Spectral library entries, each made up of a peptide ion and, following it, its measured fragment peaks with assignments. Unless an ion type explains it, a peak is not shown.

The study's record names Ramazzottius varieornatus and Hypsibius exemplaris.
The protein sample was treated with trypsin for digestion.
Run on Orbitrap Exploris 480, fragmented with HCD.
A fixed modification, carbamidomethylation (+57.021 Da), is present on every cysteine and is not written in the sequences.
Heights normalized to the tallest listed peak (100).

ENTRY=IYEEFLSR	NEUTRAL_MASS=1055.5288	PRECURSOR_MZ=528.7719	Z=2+
136.08 65 = imm. Y, 249.16 44 = a2, 277.16 20 = b2, 522.30 15 = y4, 651.35 35 = y5, 780.39 100 = y6, 943.45 67 = y7
Reliability: confident

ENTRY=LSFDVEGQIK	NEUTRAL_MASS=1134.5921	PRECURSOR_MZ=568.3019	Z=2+
120.08 90 = imm. F, 129.10 5 = y1-18, 130.09 5 = y1-17, 147.11 13 = y1, 173.13 51 = a2, 183.11 5 = b2-18, 186.09 8 = GQ internal, 201.12 36 = b2, 207.11 19 = SF-28 internal, 235.11 11 = SF internal
260.20 6 = y2, 263.10 18 = FD internal, 299.17 6 = GQI internal, 315.13 9 = EGQ internal, 330.18 9 = b3-18, 350.14 12 = SFD internal, 445.21 6 = b4-18, 445.28 32 = y4, 463.22 8 = b4, 574.32 42 = y5
673.39 100 = y6, 788.42 72 = y7, 935.48 62 = y8, 1022.51 65 = y9
Reliability: confident